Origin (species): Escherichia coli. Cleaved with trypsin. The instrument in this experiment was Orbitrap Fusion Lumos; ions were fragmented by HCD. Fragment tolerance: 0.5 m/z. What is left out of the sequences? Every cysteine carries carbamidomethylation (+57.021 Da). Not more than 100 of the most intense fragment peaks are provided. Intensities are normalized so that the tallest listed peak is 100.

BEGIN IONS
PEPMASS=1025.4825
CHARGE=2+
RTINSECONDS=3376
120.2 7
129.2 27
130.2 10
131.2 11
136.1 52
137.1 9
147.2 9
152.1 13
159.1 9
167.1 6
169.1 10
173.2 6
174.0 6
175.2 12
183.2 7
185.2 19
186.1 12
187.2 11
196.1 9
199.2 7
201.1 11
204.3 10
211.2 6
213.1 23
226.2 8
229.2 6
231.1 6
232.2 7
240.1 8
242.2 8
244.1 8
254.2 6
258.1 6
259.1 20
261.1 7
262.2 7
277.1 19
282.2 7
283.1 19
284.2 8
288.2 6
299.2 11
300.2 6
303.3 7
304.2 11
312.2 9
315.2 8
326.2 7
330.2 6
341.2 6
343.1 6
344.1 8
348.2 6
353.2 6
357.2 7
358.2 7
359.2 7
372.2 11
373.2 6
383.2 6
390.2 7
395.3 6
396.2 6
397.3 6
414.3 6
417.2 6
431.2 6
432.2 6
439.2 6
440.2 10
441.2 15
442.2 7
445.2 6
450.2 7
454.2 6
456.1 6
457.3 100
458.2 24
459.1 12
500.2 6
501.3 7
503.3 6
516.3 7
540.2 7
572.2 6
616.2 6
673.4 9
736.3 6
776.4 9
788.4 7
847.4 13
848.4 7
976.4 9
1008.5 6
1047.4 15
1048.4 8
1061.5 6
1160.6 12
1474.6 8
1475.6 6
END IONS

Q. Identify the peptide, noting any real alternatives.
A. EM(+15.99)ISVANEIAEAGFDPQGR 99%

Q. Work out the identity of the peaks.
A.
457.3 y4
458.2 y4 iso1
259.1 b2-H2O
277.1 b2
1047.4 y10
847.4 y8
175.2 y1
1160.6 y11
372.2 b3-H2O
440.2 y4-NH3
776.4 y7
976.4 y9
1048.4 y10 iso1
232.2 y2
390.2 b3
848.4 y8 iso1
120.2 immonium F
572.2 y5
343.1 y3-NH3
439.2 y4-H2O